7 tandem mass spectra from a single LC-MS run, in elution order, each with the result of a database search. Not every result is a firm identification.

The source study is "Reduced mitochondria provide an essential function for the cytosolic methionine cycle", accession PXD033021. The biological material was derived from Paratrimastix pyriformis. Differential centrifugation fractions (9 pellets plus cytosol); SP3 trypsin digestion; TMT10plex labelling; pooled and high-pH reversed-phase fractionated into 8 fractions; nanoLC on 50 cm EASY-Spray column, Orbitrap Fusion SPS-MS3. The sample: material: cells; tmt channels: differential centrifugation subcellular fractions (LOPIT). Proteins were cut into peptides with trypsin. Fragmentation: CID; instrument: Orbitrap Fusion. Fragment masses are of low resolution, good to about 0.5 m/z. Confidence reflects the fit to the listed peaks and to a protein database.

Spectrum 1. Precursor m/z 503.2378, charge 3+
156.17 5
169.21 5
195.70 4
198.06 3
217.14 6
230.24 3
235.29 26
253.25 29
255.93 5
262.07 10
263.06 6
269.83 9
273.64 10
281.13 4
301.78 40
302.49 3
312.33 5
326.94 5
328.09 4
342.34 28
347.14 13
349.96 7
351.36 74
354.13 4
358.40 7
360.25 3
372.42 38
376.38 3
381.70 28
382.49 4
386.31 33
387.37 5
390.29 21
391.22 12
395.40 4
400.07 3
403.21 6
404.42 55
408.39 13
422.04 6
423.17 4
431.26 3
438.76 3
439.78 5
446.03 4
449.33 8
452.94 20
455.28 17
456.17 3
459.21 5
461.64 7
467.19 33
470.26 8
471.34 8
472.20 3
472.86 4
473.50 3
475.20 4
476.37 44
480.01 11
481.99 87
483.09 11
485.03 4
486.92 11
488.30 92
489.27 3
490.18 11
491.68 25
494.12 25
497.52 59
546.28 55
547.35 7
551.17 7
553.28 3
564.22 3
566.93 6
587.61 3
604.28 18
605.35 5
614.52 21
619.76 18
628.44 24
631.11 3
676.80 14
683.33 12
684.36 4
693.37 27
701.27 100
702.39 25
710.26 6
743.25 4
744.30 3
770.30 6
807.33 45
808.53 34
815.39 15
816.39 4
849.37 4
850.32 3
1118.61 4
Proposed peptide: (tmt)-GVC(cam)M(ox)NPVDHPH
Confidence in the match: 99%
Modifications: a TMT 6/10/11-plex tag on the N-terminus, carbamidomethylation on C3 and oxidation on M4
Matched intensity: 53%
Fragment assignments:
- y1, 156.17
- y2, 253.25
- y3, 390.29
- y5, 604.28
- y6, 701.27
- y6(2+), 351.36
- y7, 815.39
- y7(2+), 408.39
- y8(2+), 481.99
- b2, 386.31
- b3, 546.28
- b4, 693.37
- b5, 807.33
- b5(2+), 404.42
- b6(2+), 452.94
- b8, 1118.61
- b9(2+), 628.44
- b10(2+), 676.80
- y2-H2O, 235.29
- y6-H2O, 683.33
- y6-H2O(2+), 342.34
- a2, 358.40
- precursor-H2O(3+), 497.52
- b2 isotope, 387.37
- b3 isotope, 547.35
- y5 isotope, 605.35
- y6-H2O isotope, 684.36
- y6 isotope, 702.39
- y7 isotope, 816.39

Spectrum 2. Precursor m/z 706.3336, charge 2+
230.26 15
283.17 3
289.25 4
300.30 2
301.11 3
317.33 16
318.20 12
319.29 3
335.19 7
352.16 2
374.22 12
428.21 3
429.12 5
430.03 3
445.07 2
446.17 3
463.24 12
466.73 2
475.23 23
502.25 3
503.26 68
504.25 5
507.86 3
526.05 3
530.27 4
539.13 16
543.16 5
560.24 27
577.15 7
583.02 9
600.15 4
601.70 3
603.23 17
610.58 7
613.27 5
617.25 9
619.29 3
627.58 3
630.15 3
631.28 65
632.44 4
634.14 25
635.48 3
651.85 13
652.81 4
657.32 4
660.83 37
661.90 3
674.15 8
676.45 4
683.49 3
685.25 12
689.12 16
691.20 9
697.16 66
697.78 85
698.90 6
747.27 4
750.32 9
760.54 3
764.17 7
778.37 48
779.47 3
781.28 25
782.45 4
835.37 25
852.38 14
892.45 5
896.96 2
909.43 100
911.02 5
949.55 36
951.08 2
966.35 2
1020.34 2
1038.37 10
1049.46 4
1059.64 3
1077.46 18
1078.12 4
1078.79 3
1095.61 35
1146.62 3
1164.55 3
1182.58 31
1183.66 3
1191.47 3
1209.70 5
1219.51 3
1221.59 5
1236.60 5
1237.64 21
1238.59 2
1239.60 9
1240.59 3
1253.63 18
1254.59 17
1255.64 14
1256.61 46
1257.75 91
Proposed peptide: (tmt)-SGQ(deam)GAFGNQC(cam)R
Confidence in the match: 99%
Modifications: a TMT 6/10/11-plex tag on the N-terminus, deamidation on Q3 and carbamidomethylation on C10
Matched intensity: 53%
Fragment assignments:
- y2, 335.19
- y3, 463.24
- y4, 577.15
- y5, 634.14
- y6, 781.28
- y7, 852.38
- y8, 909.43
- y9, 1038.37
- y10, 1095.61
- b2, 374.22
- b3, 503.26
- b4, 560.24
- b5, 631.28
- b6, 778.37
- b7, 835.37
- b8, 949.55
- b9, 1077.46
- b10, 1237.64
- y3-NH3, 446.17
- y5-NH3, 617.25
- y8-NH3, 892.45
- b4-NH3, 543.16
- b5-H2O, 613.27
- b10-H2O, 1219.51
- a1, 289.25
- a3, 475.23
- a9, 1049.46
- precursor-H2O(2+), 697.78
- b3 isotope, 504.25
- b5 isotope, 632.44
- b6 isotope, 779.47
- y6 isotope, 782.45
- b10 isotope, 1238.59

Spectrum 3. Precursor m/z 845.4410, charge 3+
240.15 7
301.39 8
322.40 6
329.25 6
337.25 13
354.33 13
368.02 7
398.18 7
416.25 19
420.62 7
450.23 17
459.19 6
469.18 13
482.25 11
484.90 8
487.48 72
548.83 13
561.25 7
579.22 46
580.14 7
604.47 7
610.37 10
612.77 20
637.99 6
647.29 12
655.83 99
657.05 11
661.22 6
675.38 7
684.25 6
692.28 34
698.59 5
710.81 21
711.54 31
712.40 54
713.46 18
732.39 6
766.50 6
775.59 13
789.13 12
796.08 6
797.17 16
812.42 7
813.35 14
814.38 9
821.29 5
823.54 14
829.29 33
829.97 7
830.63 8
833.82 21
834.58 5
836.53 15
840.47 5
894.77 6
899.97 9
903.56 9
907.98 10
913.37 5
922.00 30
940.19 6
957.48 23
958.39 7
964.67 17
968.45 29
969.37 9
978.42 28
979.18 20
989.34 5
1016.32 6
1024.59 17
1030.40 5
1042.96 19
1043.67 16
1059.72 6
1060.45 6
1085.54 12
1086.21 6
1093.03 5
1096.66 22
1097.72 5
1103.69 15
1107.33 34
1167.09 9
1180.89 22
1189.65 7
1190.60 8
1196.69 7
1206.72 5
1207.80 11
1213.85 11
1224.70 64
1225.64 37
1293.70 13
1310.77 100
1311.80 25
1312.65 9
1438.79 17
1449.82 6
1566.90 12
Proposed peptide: (tmt)-VSAPQQQQQPQQQHLEQFR
Confidence in the match: 99%
Modifications: a TMT 6/10/11-plex tag on the N-terminus
Matched intensity: 65%
Fragment assignments:
- y3, 450.23
- y4, 579.22
- y5, 692.28
- y6, 829.29
- y7, 957.48
- y8, 1085.54
- y10, 1310.77
- y10(2+), 655.83
- y11, 1438.79
- y12, 1566.90
- y16(2+), 1024.59
- y18(2+), 1103.69
- b1, 329.25
- b2, 416.25
- b3, 487.48
- b5, 712.40
- b6, 840.47
- b7, 968.45
- b7(2+), 484.90
- b8, 1096.66
- b9, 1224.70
- b9(2+), 612.77
- b11, 1449.82
- b14(2+), 922.00
- b15(2+), 978.42
- b16(2+), 1042.96
- b17(2+), 1107.33
- b18(2+), 1180.89
- y4-H2O, 561.25
- y5-NH3, 675.38
- y11-H2O(2+), 710.81
- b2-H2O, 398.18
- b3-H2O, 469.18
- b9-H2O, 1206.72
- a3, 459.19
- y4 isotope, 580.14
- b5 isotope, 713.46
- y7 isotope, 958.39
- b7 isotope, 969.37
- b8 isotope, 1097.72
- b9 isotope, 1225.64
- y10 isotope, 1311.80

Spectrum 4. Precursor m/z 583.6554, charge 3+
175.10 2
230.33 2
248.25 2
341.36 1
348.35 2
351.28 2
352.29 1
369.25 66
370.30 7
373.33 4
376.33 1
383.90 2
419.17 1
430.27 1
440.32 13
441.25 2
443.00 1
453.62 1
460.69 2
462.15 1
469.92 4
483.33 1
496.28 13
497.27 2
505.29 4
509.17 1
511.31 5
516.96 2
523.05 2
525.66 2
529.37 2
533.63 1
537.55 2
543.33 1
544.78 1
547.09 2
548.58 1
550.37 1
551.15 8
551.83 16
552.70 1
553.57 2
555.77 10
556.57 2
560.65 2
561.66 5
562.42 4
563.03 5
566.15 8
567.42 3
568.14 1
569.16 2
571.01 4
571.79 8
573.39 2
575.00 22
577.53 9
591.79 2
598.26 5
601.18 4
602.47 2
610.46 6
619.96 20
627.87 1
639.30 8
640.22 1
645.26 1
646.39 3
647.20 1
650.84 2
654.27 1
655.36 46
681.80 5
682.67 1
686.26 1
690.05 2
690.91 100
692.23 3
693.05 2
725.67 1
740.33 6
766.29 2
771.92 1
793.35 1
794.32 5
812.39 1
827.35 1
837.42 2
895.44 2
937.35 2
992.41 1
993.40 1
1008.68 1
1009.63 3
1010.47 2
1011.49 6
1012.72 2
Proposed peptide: (tmt)-EAPAPAATATGAAAPPR
Confidence in the match: 99%
Modifications: a TMT 6/10/11-plex tag on the N-terminus
Matched intensity: 62%
Fragment assignments:
- y3, 369.25
- y4, 440.32
- y5, 511.31
- y7, 639.30
- y8, 740.33
- b4, 598.26
- b6, 766.29
- b8(2+), 469.92
- b9, 1009.63
- b9(2+), 505.29
- b10(2+), 555.77
- b12(2+), 619.96
- b13(2+), 655.36
- b14(2+), 690.91
- y10-NH3, 895.44
- b8-H2O(2+), 460.69
- b9-H2O(2+), 496.28
- b13-H2O(2+), 646.39
- b14-H2O(2+), 681.80
- y3 isotope, 370.30
- y4 isotope, 441.25
- y7 isotope, 640.22
- b9 isotope, 1010.47

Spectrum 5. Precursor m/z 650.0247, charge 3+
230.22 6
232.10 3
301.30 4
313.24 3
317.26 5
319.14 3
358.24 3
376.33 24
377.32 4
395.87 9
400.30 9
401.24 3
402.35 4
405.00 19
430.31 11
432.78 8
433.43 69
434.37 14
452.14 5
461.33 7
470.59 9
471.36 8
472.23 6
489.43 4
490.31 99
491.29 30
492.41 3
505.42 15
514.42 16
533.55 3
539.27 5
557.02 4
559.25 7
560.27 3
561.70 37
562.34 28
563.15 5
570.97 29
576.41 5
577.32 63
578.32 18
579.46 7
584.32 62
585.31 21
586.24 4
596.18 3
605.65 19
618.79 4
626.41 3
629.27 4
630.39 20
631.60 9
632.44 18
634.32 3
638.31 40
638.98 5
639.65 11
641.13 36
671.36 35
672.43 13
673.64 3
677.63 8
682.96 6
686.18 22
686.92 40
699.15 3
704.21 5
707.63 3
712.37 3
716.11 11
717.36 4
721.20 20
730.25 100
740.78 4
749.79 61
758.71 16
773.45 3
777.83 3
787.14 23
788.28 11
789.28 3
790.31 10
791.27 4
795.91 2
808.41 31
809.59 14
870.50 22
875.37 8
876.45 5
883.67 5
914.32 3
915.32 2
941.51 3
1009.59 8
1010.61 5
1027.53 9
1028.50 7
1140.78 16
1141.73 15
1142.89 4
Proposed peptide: (tmt)-AVAISPDGSLC(cam)ASGGK(tmt)
Confidence in the match: 99%
Modifications: a TMT 6/10/11-plex tag on the N-terminus, carbamidomethylation on C11 and a TMT 6/10/11-plex tag on K16
Matched intensity: 59%
Fragment assignments:
- y1, 376.33
- y2, 433.43
- y3, 490.31
- y4, 577.32
- y6, 808.41
- y6(2+), 405.00
- y11(2+), 639.65
- y12(2+), 682.96
- b1, 301.30
- b2, 400.30
- b4, 584.32
- b5, 671.36
- b9, 1027.53
- b9(2+), 514.42
- b10, 1140.78
- b10(2+), 570.97
- b13(2+), 730.25
- b14(2+), 758.71
- b15(2+), 787.14
- y6-H2O, 790.31
- b9-H2O, 1009.59
- b10-H2O(2+), 561.70
- b12-H2O(2+), 677.63
- y5-H2O or y11-H2O(2+), 630.39
- y1 isotope, 377.32
- b2 isotope, 401.24
- y2 isotope, 434.37
- y3 isotope, 491.29
- y4 isotope, 578.32
- b4 isotope, 585.31
- b5 isotope, 672.43
- y6-H2O isotope, 791.27
- y6 isotope, 809.59
- b9-H2O isotope, 1010.61

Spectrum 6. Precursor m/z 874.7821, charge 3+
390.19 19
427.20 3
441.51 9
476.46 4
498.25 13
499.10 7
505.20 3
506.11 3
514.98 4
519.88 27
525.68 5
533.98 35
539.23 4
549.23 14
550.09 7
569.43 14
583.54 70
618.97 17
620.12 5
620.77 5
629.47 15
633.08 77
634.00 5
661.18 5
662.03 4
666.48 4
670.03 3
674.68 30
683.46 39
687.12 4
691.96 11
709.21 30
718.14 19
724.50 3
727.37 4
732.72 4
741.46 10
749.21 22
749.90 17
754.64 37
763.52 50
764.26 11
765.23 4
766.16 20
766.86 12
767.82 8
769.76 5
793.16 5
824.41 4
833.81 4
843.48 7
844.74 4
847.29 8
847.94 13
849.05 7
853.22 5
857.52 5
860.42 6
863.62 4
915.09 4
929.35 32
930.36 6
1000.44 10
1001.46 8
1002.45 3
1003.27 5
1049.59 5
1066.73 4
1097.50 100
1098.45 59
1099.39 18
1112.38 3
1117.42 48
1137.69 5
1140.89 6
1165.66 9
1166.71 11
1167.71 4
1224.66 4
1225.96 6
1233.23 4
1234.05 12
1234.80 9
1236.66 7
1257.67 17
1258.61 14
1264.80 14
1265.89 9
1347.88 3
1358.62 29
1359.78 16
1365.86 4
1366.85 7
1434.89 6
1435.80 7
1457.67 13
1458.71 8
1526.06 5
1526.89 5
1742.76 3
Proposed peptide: (tmt)-LGRPVENAVVTC(cam)PAYFNDSQR
Confidence in the match: 99%
Modifications: a TMT 6/10/11-plex tag on the N-terminus and carbamidomethylation on C12
Matched intensity: 66%
Fragment assignments:
- y3, 390.19
- y4, 505.20
- y6, 766.16
- y7, 929.35
- y8, 1000.44
- y9, 1097.50
- y9(2+), 549.23
- y10, 1257.67
- y10(2+), 629.47
- y11, 1358.62
- y12, 1457.67
- b6(2+), 441.51
- b7(2+), 498.25
- b8, 1066.73
- b8(2+), 533.98
- b9, 1165.66
- b9(2+), 583.54
- b10, 1264.80
- b10(2+), 633.08
- b11, 1365.86
- b11(2+), 683.46
- b12(2+), 763.52
- b14(2+), 847.94
- b18(2+), 1117.42
- b20(2+), 1224.66
- y6-NH3, 749.21
- b6-H2O, 863.62
- b8-NH3, 1049.59
- b11-H2O(2+), 674.68
- b12-H2O(2+), 754.64
- y7 isotope, 930.36
- y8 isotope, 1001.46
- y9 isotope, 1098.45
- y10 isotope, 1258.61
- b10 isotope, 1265.89
- y11 isotope, 1359.78
- y12 isotope, 1458.71

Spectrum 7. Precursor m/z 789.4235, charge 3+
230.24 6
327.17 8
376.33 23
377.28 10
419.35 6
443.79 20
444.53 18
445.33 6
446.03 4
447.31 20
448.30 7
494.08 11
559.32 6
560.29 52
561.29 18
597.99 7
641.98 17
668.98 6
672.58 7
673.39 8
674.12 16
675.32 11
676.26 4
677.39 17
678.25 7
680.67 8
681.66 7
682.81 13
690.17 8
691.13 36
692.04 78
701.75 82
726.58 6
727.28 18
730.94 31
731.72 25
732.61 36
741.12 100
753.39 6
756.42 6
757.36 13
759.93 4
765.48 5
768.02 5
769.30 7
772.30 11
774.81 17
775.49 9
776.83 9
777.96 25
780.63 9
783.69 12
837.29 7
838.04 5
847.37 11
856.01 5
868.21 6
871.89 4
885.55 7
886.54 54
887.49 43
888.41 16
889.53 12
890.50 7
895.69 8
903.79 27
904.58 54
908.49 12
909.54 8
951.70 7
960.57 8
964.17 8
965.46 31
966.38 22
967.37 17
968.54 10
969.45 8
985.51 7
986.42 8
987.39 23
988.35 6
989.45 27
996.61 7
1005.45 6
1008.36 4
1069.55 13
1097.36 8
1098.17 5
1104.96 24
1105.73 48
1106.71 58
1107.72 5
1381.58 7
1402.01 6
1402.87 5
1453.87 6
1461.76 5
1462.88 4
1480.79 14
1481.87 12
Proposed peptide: unidentified